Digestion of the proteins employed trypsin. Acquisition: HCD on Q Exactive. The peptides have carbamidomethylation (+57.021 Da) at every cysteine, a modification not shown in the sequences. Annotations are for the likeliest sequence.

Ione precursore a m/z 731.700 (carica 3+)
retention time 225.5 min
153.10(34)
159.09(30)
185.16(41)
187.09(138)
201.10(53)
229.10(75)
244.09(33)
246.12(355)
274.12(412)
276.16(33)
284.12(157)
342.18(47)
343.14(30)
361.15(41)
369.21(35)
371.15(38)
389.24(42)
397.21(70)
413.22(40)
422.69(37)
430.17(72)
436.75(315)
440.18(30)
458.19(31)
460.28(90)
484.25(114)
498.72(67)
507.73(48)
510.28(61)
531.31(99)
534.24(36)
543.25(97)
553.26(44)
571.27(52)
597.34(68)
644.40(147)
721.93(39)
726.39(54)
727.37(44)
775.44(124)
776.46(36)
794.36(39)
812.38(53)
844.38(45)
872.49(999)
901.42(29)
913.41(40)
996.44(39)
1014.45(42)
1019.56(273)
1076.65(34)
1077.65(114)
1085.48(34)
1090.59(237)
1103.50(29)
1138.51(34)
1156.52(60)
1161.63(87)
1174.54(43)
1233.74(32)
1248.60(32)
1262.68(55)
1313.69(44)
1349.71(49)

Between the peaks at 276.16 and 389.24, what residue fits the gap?
Gap: 113.08 | Match: leucine or isoleucine (L/I) | Residue mass: 113.08

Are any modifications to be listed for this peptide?
Negative.

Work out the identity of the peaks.
276.16 y2+ +EK | 389.24 y3+ +L | 460.28 y4+ +A | 531.31 y5+ +A | 644.40 y6+ +L | 775.44 y7+ +M | 872.49 y8+ +P | 436.75 y8++ | 1019.56 y9+ +F | 510.28 y9++ | 1090.59 y10+ +A | 1161.63 y11+ +A | 1262.68 y12+ +T | 1349.71 y13+ +S | 274.12 b2+ +SW | 361.15 b3+ +S | 844.38 b8+ | 1103.50 b11+ +STA | 1174.54 b12+ +A | 343.14 b3-H2O+ | 430.17 b4-H2O+ | 913.41 b9-H2O+ | 1014.45 b10-H2O+ | 1085.48 b11-H2O+ | 1156.52 b12-H2O+ | 246.12 a2+ | 201.10 internal-PM-CO | 229.10 internal-PM | 284.12 internal-PAD | 342.18 internal-PML | 371.15 internal-SPAD | 397.21 internal-PADL | 413.22 internal-PMLA | 597.34 internal-PMLAAL | 159.09 immonium W

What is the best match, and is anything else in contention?
- SWSSPADLSTAAFPMLAALEK (99%)

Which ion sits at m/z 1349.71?
For m/z 1349.71, the assignment is y13+: the last 13 residues (STAAFPMLAALEK), charge 1+.

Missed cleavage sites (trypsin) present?
Missed sites: 0.

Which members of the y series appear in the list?
y2, y3, y4, y5, y6, y7, y8, y9, y10, y11, y12 and y13.

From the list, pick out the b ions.
b2, b3, b8, b11 and b12.